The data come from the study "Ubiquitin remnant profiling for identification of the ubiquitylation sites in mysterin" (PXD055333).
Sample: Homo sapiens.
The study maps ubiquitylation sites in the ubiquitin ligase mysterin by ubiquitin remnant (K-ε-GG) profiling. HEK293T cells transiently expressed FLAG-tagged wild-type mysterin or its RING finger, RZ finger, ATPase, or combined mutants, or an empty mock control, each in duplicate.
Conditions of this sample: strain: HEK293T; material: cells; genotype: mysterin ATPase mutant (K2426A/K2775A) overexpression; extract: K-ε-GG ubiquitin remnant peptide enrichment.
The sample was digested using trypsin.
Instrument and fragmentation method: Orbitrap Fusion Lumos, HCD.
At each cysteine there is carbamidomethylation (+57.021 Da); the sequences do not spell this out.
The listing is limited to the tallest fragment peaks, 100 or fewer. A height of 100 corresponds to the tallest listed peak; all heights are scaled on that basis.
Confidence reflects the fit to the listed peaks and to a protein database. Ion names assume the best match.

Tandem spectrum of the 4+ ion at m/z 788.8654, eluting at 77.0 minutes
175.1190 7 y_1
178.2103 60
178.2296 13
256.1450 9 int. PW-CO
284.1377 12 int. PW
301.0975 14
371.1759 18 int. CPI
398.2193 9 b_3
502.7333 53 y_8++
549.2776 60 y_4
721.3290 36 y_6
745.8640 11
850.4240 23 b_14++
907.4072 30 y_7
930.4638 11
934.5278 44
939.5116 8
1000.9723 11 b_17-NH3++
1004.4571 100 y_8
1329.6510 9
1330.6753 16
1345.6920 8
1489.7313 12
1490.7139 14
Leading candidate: LFHSTDTK[GG]SVVCPICASMPWGDPNYR
Est. probability: 90%
Calculated monoisotopic mass: 3151.4314 Da
Precursor error: +0.3 ppm
Bonds covered: 7 of 25
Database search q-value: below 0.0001
From protein: E3 ubiquitin-protein ligase RNF114 (RNF114, Q9Y508)
Protein positions: 162-187
Protein's organism: Homo sapiens
Precursor neutral mass: 3151.432 Da
Residues whose order the peaks leave open: L1-H3, S4-I14, C15-M18, G21-D22, P23-Y25